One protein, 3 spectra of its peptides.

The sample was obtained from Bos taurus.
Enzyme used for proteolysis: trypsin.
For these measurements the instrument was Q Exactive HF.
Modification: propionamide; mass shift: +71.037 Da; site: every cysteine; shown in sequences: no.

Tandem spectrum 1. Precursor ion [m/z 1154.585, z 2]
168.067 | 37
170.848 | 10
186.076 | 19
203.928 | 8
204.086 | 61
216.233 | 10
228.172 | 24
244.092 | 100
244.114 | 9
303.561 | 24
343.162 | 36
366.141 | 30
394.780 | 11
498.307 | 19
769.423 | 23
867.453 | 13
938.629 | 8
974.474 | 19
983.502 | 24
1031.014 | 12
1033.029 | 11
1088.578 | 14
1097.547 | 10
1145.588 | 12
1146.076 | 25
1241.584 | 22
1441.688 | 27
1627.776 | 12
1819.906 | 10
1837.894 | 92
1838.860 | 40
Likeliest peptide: DQVKPIADSLGWNDVGDHLTK
Match confidence: 99%
What each peak is: {"internal VK": 228.172, "b2": 244.092, "b3": 343.162, "y4": 498.307, "y7": 769.423, "b8": 867.453, "b18++": 974.474, "y18++": 983.502, "b19++": 1031.014, "y19++": 1033.029, "precursor-H2O++": 1145.588, "precursor-NH3++": 1146.076, "y11": 1241.584, "y13": 1441.688, "y15": 1627.776, "y17-H2O": 1819.906, "y17": 1837.894}

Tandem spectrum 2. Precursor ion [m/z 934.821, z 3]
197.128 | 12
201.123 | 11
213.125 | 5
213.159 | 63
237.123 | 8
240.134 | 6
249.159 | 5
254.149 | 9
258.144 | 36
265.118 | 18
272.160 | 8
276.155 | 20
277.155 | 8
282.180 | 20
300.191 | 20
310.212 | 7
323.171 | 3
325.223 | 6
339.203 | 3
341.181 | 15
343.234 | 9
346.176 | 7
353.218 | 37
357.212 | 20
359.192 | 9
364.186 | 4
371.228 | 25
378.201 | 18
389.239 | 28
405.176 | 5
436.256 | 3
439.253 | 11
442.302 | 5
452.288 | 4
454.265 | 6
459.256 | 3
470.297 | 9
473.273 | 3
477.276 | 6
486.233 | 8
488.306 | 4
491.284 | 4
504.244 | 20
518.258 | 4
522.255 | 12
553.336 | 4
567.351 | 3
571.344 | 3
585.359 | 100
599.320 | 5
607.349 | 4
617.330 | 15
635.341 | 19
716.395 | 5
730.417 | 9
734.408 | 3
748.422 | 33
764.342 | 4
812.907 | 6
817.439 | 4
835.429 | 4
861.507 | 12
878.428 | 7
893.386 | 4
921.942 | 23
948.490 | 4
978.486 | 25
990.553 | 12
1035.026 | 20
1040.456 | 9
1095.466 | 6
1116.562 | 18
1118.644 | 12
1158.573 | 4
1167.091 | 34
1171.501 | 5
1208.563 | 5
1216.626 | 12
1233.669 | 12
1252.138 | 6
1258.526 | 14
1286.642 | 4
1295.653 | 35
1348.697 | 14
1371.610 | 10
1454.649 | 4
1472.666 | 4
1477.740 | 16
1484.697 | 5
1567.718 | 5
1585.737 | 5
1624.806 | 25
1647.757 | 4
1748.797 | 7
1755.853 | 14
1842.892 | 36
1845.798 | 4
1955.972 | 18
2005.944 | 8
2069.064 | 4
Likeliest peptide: VISAVTYIISMFEDDKELYPVIEK
Match confidence: 99%
What each peak is: {"internal PV": 197.128, "internal IS": 201.123, "b2": 213.159, "internal TY-CO": 237.123, "internal YI-CO": 249.159, "internal ISA-H2O": 254.149, "y2-H2O": 258.144, "internal TY": 265.118, "internal ISA": 272.160, "y2": 276.155, "internal YI": 277.155, "b3-H2O": 282.180, "b3": 300.191, "internal PVI": 310.212, "a4": 343.234, "internal VTY-H2O": 346.176, "b4-H2O": 353.218, "internal SAVT": 359.192, "internal VTY": 364.186, "b4": 371.228, "internal TYI": 378.201, "y3": 389.239, "internal PVIE": 439.253, "a5": 442.302, "b5-H2O": 452.288, "b5": 470.297, "internal LYPV": 473.273, "y4": 488.306, "internal TYII": 491.284, "b6-H2O": 553.336, "y5-H2O": 567.351, "b6": 571.344, "y5": 585.359, "b7-H2O": 716.395, "y6-H2O": 730.417, "b7": 734.408, "y6": 748.422, "y13++": 812.907, "y7": 861.507, "y14++": 878.428, "y15++": 921.942, "y16++": 978.486, "y8": 990.553, "y17++": 1035.026, "y18++": 1116.562, "y9": 1118.644, "y19-NH3++": 1158.573, "y19++": 1167.091, "y20++": 1216.626, "y10": 1233.669, "y21++": 1252.138, "y22-H2O++": 1286.642, "y22++": 1295.653, "y11": 1348.697, "y12": 1477.740, "y13": 1624.806, "y14": 1755.853, "y15": 1842.892, "y16": 1955.972, "y17": 2069.064}

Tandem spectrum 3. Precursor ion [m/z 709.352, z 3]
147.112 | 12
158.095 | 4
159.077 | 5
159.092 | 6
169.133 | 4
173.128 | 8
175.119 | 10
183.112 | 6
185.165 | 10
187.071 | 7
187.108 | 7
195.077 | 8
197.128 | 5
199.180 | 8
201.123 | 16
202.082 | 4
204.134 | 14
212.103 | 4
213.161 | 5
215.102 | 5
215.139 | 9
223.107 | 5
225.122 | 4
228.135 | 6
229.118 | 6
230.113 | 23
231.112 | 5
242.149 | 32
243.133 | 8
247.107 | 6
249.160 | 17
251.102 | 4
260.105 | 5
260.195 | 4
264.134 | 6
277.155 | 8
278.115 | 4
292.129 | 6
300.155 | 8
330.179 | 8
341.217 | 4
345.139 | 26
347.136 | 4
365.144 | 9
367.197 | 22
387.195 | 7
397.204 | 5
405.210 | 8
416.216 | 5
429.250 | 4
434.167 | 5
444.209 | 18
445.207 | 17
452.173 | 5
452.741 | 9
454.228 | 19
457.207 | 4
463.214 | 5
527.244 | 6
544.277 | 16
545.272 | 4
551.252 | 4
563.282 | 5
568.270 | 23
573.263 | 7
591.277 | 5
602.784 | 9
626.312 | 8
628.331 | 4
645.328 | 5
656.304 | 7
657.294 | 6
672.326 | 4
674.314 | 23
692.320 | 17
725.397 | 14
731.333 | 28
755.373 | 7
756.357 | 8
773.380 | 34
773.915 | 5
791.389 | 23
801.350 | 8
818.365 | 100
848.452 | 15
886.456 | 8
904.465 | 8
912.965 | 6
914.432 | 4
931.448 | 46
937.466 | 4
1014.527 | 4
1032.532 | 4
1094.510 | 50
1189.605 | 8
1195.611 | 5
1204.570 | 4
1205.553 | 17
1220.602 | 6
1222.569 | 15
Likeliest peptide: TQDVFTVIQYISYNSYGK
Match confidence: 99%
What each peak is: {"y1": 147.112, "internal TV-CO": 173.128, "internal TV-H2O": 183.112, "internal VI-CO": 185.165, "y2-NH3": 187.108, "internal TV": 201.123, "internal NS": 202.082, "y2": 204.134, "b2-H2O": 212.103, "internal VI": 213.161, "internal DV": 215.102, "internal SY-CO": 223.107, "b2": 230.113, "internal IQ": 242.149, "internal YI-CO": 249.160, "internal SY": 251.102, "internal QY-CO": 264.134, "internal YI": 277.155, "internal YN": 278.115, "internal QY": 292.129, "internal VIQ": 341.217, "b3": 345.139, "internal SYN-H2O": 347.136, "internal SYN": 365.144, "y3": 367.197, "internal IQY": 405.210, "b4": 444.209, "internal SYNS": 452.173, "y4": 454.228, "internal DVFT": 463.214, "a5": 563.282, "y5": 568.270, "b5-H2O": 573.263, "b5": 591.277, "y10-H2O++": 602.784, "b6-H2O": 674.314, "b6": 692.320, "y6": 731.333, "b7-H2O": 773.380, "b7": 791.389, "y7": 818.365, "b8-H2O": 886.456, "b8": 904.465, "y8": 931.448, "b9-H2O": 1014.527, "b9": 1032.532, "y9": 1094.510, "y10-H2O": 1204.570, "y10-NH3": 1205.553, "y10": 1222.569}

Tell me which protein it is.
Glutamyl aminopeptidase (ENPEP, Q32LQ0).

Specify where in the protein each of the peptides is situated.
VISAVTYIISMFEDDKELYPVIEK (696-719), DQVKPIADSLGWNDVGDHLTK (723-743), TQDVFTVIQYISYNSYGK (848-865).

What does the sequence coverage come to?
7% (63 of 956 residues).